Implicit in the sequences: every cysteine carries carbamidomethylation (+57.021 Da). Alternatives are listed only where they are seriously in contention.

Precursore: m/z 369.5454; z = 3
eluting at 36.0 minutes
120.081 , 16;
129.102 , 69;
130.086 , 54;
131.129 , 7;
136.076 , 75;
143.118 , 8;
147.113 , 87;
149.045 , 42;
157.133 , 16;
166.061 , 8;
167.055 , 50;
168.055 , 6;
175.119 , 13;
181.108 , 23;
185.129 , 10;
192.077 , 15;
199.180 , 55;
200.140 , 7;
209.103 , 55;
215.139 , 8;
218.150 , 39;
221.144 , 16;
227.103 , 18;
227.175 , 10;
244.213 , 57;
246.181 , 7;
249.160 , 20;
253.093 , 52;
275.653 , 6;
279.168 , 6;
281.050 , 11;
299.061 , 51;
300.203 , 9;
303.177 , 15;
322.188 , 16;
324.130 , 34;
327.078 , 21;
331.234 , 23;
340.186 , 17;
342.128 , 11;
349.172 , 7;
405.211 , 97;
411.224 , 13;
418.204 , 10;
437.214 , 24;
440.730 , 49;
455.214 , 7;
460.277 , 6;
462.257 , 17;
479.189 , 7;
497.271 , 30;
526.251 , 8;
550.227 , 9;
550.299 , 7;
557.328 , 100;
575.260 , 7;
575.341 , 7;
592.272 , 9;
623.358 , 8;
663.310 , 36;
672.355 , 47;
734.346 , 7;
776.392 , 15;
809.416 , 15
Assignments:
ion	m/z
y_1	147.113
y_2	218.150
y_3	331.234
y_4	460.277
y_5	557.328
y_5²⁺	279.168
y_6	672.355
y_7	809.416
y_7²⁺	405.211
y_8²⁺	440.730
y_9²⁺	497.271
b_2	227.175
b_5	550.299
b_5²⁺	275.653
b_7	776.392
y_1-H2O	129.102
y_1-NH3	130.086
y_2-H2O	200.140
a_2	199.180
int LA-CO	157.133
int AH-CO	181.108
int LA	185.129
int AH	209.103
int PE	227.103
int HD	253.093
int LAH	322.188
int AHD	324.130
int PEL	340.186
int DPE	342.128
int PELA	411.224
int LAHD	437.214
int DPEL	455.214
int HDPE	479.189
Peptide: LLAHDPELAK
Estimated probability: 99%
Modified residues: none; Calculated mass: 1105.6132 Da; Intensity explained: 64%; Backbone bonds with an ion: 9 of 9; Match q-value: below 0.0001; Organism: Entamoeba histolytica; Order taken from the database: none

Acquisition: Sample origin: Entamoeba histolytica HM-1:IMSS. Sample details: strain: HM-1:IMSS; material: trophozoites; genotype: HA-EhRacM overexpression; treatment: DSP crosslinking; medium: BIS medium; extract: anti-HA co-immunoprecipitation eluate. The digesting enzyme was trypsin. The mass spectrometer used for acquisition was Orbitrap Fusion Lumos.